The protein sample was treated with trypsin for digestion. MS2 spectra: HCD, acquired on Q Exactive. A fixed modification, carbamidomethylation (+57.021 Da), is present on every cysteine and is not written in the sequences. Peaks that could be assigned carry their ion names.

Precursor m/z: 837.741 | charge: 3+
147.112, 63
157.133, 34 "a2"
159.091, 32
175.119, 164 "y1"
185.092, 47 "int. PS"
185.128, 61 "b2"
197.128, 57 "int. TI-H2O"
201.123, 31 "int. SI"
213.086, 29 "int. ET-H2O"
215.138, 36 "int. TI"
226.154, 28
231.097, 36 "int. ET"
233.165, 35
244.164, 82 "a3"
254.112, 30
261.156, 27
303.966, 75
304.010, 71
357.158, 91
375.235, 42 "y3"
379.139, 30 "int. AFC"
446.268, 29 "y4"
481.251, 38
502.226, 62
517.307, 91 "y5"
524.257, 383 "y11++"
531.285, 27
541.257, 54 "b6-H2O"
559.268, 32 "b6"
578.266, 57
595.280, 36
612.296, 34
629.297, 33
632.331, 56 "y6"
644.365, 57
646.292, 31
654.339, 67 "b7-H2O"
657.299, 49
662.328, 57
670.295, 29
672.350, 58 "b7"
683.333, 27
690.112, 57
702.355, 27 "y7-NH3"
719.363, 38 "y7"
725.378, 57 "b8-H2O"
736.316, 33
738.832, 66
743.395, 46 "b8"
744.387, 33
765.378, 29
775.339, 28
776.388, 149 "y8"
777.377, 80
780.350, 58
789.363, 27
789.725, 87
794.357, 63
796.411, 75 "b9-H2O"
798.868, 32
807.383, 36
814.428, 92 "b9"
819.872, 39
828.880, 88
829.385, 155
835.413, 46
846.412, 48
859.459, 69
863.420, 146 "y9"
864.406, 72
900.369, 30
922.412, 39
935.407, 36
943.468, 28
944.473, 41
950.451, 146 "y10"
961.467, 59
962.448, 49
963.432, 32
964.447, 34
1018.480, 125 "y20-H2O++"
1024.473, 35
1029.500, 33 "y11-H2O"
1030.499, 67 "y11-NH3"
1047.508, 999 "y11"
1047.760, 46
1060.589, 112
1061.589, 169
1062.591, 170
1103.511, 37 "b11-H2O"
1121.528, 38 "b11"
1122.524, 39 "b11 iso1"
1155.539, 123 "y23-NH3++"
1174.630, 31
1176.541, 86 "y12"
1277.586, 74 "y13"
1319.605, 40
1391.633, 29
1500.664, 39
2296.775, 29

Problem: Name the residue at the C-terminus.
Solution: R, arginine.

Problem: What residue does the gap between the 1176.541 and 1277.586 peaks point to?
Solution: They sit 101.045 apart, and that matches threonine (T) (residue mass 101.048).

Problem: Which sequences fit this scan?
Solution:
1. LASGETIAAFCLTEPSSGSDAASIR (99%)

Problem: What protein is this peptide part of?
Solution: Very long-chain specific acyl-CoA dehydrogenase, mitochondrial (ACADVL, P48818), residues 205 to 229.

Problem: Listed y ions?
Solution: y1, y3, y4, y5, y6, y7, y8, y9, y10, y11, y12 and y13.